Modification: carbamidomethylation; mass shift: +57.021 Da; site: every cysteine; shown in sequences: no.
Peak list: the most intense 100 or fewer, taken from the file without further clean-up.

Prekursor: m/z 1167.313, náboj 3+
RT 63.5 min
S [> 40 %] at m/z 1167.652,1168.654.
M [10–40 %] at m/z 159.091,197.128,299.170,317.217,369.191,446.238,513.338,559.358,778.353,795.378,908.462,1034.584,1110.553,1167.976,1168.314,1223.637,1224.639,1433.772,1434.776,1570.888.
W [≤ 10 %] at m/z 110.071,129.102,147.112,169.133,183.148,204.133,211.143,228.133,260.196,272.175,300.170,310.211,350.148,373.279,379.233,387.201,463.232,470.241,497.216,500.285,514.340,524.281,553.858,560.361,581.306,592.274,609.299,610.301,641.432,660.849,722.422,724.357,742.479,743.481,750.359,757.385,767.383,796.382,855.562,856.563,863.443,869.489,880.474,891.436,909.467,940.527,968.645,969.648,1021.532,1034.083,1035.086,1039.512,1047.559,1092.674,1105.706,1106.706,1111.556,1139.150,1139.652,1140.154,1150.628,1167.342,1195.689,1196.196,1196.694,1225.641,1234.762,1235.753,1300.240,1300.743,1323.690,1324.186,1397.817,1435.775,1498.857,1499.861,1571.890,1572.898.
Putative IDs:
  VTWLAETTHALPIPVICVTYEHLITKPVLGK, 0.99
PTMs: only the fixed ones
Chemical formula: C164H263N39O43S
Monoisotopic mass: 3498.9313 Da
Bonds covered: 18 of 30
Species: Homo sapiens
Precursor neutral mass: 3498.917 Da
Order not fixed by the main ion series: V1-W3, A5-H9, P14-V18, Y20-E21, P27-V28
Fragment annotation: 110.071 Imm-H | 129.102 y(1)-H2O+ | 147.112 y(1)+ | 159.091 Imm-W | 204.133 y(2)+ | 310.211 int. IPV | 317.217 y(3)+ | 369.191 b(3)-H2O+ | 387.201 b(3)+ | 470.241 int. PVIC | 500.285 b(4)+ | 513.338 y(5)+ | 514.340 y(5)+ 13C | 641.432 y(6)+ | 660.849 b(12)++ | 742.479 y(7)+ | 743.481 y(7)+ 13C | 855.562 y(8)+ | 856.563 y(8)+ 13C | 968.645 y(9)+ | 969.648 y(9)+ 13C | 1034.083 y(18)++ | 1034.584 y(18)++ 13C | 1035.086 y(18)++ 13C2 | 1039.512 b(9)+ | 1105.706 y(10)+ | 1106.706 y(10)+ 13C | 1110.553 b(10)+ | 1111.556 b(10)+ 13C | 1139.150 y(20)++ | 1139.652 y(20)++ 13C | 1140.154 y(20)++ 13C2 | 1195.689 y(21)++ | 1196.196 y(21)++ 13C | 1196.694 y(21)++ 13C2 | 1223.637 b(11)+ | 1224.639 b(11)+ 13C | 1225.641 b(11)+ 13C2 | 1397.817 y(12)+ | 1433.772 b(13)+ | 1434.776 b(13)+ 13C | 1435.775 b(13)+ 13C2 | 1498.857 y(13)+ | 1499.861 y(13)+ 13C

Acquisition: The sample comes from Homo sapiens. The sample: strain: HEK293; material: cells; extract: total proteome; method: SILAC labelling; fraction: 13. The digest was prepared with trypsin. Tandem mass spectra were obtained by HCD.